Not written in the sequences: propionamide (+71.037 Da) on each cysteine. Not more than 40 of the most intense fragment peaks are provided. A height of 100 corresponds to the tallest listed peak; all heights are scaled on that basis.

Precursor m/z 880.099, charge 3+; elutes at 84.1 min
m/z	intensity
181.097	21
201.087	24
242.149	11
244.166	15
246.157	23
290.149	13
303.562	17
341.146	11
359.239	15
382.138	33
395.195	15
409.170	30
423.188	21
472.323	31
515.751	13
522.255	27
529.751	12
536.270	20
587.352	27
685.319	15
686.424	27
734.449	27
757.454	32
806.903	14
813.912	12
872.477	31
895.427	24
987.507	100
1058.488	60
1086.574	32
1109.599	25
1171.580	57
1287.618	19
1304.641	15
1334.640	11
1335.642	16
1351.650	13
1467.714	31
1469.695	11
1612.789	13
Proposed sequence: GLALDHSSNYIYW(+31.99)VDDAVDLIAR - fairly confident, 90%
PTMs: dioxidation on W13
Elemental formula: C118H176N30O39
Monoisotopic mass: 2637.2711 Da
Matched intensity: 63%
Protein match: Low-density lipoprotein receptor-related protein 2 (LRP2, F1N6H1)
Position in protein: 2234-2256
Organism: Bos taurus
Neutral mass: 2637.275 Da
Assignments:
242.149	b(3)
246.157	y(2)
359.239	y(3)
382.138	int YW(+31.99)
472.323	y(4)
529.751	b(10)^2+
587.352	y(5)
686.424	y(6)
757.454	y(7)
872.477	y(8)
895.427	b(9)
987.507	y(9)
1058.488	b(10)
1086.574	y(10)
1171.580	b(11)
1287.618	y(11)-NH3
1304.641	y(11)
1334.640	b(12)
1335.642	b(12) 13C
1467.714	y(12)

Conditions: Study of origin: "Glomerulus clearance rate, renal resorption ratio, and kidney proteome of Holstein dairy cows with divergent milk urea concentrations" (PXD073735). Sample species: Bos taurus. Sample conditions: strain: German Holstein; material: kidney cortex and medulla; medium: total mixed ration, 15% crude protein. Proteolysis was carried out with trypsin. Mass spectrometer used: Q Exactive HF.